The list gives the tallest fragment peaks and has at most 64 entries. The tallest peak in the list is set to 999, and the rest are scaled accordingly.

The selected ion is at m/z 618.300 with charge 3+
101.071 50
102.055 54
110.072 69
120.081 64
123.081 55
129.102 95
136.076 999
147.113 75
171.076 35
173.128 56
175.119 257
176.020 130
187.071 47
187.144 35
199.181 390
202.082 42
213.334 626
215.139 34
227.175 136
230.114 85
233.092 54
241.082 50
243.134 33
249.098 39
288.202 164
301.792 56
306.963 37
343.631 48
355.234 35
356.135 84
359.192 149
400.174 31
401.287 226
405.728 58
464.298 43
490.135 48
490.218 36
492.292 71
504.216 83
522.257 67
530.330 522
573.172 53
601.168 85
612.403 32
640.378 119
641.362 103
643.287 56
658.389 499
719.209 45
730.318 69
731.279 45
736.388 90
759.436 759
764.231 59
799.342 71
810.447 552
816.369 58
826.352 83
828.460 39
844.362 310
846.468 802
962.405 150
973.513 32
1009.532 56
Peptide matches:
1. IIQHC[Trioxidation]SNYSTQELLR (90%)
Formula: C77H125N23O28S
Theoretical neutral mass: 1851.8785 Da
Intensity explained: 67%
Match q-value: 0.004
Residues whose order the peaks leave open: none
Annotated peaks: immonium Y (136.08); y7 (846.47); y6 (759.44); y4 (530.33); y5 (658.39); a2 (199.18); b7 (844.36); y1 (175.12); y3 (401.29); y2 (288.20); b2 (227.18); y5-H2O (640.38); y5-NH3 (641.36); int. TQ (230.11); b7-H2O (826.35); b8^2 (504.22); b4 (492.29); b6 (730.32); immonium H (110.07); a7 (816.37); b5 (643.29); y8 (1009.53); immonium E (102.06); immonium Q (101.07); int. HC[Trioxidation]SN (490.14); a4 (464.30); int. SN (202.08); y7-H2O (828.46); b3 (355.23); int. EL-CO (215.14); int. EL (243.13)

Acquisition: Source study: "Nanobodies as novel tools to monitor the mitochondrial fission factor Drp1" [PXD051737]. Material from Homo sapiens was analysed. The sample: strain: HEK293; material: cell lysate pull-down (bound fraction); extract: nanotrap immunoprecipitation. The sample was digested using trypsin. The mass spectrometer used for acquisition was Q Exactive HF. The peak lists were processed by MaxQuant, which moves fragments of known charge to their 1+ m/z.